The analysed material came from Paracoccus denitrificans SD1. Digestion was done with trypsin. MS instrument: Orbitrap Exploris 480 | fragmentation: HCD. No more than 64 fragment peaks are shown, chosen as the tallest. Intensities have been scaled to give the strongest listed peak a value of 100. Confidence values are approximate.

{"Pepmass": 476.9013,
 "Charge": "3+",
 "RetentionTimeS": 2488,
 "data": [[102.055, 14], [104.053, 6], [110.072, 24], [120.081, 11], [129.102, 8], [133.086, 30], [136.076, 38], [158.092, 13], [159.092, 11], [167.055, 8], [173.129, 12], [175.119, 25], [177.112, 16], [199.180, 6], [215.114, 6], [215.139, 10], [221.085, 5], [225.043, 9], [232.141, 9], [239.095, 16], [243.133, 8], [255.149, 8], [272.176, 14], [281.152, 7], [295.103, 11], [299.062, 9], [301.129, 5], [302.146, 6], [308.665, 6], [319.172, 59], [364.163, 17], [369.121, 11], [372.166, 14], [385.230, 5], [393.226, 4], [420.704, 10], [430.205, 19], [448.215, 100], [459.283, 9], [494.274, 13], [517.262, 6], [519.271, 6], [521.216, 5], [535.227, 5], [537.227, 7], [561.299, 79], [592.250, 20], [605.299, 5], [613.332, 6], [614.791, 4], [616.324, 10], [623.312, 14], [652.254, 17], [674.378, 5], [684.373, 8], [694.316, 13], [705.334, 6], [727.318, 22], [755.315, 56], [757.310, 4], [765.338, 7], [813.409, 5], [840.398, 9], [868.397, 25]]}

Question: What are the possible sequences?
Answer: YAHYGYILESGR
Probability: 0.99
Other contenders: none close

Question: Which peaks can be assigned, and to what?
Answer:
- E immonium, 102.055
- H immonium, 110.072
- Y immonium, 136.076
- y1-NH3, 158.092
- y1, 175.119
- y2-NH3, 215.114
- internal-LE-CO, 215.139
- y2, 232.141
- internal-LE, 243.133
- y5(2+), 281.152
- internal-HY, 301.129
- y3-NH3, 302.146
- y3, 319.172
- b3, 372.166
- y4-H2O, 430.205
- y4, 448.215
- internal-HYGY, 521.216
- b4, 535.227
- y5, 561.299
- b5, 592.250
- y6, 674.378
- a6, 727.318
- b6, 755.315
- a7, 840.398
- b7, 868.397
Likely also present: VAHDEAALETAFR [z=3] - y3 393.226, y4 494.274, y5 623.312, b7 694.316